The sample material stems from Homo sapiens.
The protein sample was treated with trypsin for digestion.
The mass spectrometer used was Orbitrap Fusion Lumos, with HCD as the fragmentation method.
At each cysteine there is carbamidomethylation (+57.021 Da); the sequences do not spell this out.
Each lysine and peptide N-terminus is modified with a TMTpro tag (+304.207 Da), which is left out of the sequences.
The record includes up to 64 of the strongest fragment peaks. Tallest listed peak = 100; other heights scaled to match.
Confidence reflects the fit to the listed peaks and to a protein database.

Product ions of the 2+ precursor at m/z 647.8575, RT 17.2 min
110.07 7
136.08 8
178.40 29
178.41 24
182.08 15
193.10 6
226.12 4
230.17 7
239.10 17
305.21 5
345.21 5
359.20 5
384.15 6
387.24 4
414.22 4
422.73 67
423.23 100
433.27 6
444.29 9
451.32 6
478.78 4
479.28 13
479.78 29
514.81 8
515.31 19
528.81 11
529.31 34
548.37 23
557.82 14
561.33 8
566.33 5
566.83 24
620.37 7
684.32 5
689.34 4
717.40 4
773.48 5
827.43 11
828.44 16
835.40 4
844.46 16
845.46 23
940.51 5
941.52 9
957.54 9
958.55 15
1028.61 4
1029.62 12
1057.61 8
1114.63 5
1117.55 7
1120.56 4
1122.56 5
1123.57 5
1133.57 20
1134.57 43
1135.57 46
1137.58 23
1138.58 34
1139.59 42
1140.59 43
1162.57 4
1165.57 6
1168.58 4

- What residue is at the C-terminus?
  Y, that is, tyrosine.

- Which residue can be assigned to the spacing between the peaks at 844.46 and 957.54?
  A residue mass of 113.08, that of leucine or isoleucine (L/I), matches the observed gap of 113.08.

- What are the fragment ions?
  182.08 y1, 239.10 y2, 844.46 b5, 422.73 b5²⁺, 957.54 b6, 479.28 b6²⁺, 528.81 b7²⁺, 827.43 b5-NH3, 414.22 b5-NH3²⁺, 940.51 b6-NH3, 136.08 Y immonium, 305.21 whole tag

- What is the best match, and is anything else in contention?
  RPNGDIVGY (confidence 95%)

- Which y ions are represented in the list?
  y1 and y2.

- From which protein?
  Integrin beta-4 (ITGB4, P16144), residues 1666 to 1674.

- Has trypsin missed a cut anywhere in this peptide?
  There are none.

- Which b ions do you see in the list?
  b5, b6 and b7.